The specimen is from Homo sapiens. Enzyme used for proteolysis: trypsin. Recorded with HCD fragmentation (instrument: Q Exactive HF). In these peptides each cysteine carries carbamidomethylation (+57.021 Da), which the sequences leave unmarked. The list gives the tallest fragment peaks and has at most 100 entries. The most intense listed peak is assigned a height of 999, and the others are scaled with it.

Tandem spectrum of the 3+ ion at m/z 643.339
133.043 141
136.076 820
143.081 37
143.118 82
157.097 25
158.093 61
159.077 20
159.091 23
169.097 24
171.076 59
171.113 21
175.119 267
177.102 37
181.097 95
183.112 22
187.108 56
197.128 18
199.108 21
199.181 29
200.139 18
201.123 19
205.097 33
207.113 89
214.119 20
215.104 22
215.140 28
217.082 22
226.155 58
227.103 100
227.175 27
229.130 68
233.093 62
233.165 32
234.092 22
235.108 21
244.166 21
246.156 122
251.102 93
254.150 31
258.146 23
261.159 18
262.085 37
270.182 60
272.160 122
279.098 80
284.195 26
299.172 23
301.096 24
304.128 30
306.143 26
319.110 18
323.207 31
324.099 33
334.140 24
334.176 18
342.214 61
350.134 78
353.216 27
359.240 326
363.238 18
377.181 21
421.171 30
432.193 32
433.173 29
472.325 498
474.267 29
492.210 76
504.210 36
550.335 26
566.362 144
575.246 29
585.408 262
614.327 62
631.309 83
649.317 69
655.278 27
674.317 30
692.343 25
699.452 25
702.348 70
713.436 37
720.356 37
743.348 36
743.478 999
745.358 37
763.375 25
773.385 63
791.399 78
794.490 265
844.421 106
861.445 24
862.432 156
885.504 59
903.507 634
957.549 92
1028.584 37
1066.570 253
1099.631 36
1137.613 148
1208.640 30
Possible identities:
1. VGLTN(deam)YAAAYCTGLLLAR (almost certain)
Modified residues: deamidation on N5; Formula: C86H138N22O26S; Calculated mass: 1926.9873 Da; Share of listed intensity explained: 76%; Backbone bonds with an ion: 13 of 17; Source protein: Large ribosomal subunit protein uL18 (RPL5, P46777); Position in protein: 90-107; Order not fixed by the main ion series: V1-G2, T4-Y6, T12-G13
Ion assignments:
133.04 → imm(C(cam))
136.08 → imm(Y)
143.08 → internal AA
143.12 → internal GL-CO
157.10 → b2
158.09 → y1-NH3
159.08 → internal TG
171.11 → internal GL
175.12 → y1
197.13 → internal LT-H2O
199.18 → internal LL-CO
207.11 → internal YA-CO
214.12 → internal AAA
215.14 → internal LT
217.08 → internal TN(deam)
227.18 → internal LL
229.13 → y2-NH3
234.09 → internal CT-CO
235.11 → internal YA
246.16 → y2
251.10 → internal N(deam)Y-CO
254.15 → internal GLT-H2O
262.09 → internal CT
270.18 → b3
272.16 → internal GLT
279.10 → internal N(deam)Y
284.20 → internal GLL
306.14 → internal YAA
324.10 → internal YC
342.21 → y3-NH3
350.13 → internal N(deam)YA
353.22 → b4-H2O
359.24 → y3
363.24 → y7-H2O 2+
377.18 → internal YAAA
421.17 → internal N(deam)YAA
432.19 → internal CTGL
472.33 → y4
585.41 → y5
631.31 → b6-H2O
649.32 → b6
702.35 → b7-H2O
720.36 → b7
743.48 → y7
773.39 → b8-H2O
791.40 → b8
844.42 → b9-H2O
862.43 → b9
885.50 → y8-H2O
903.51 → y8
1066.57 → y9
1137.61 → y10
1208.64 → y11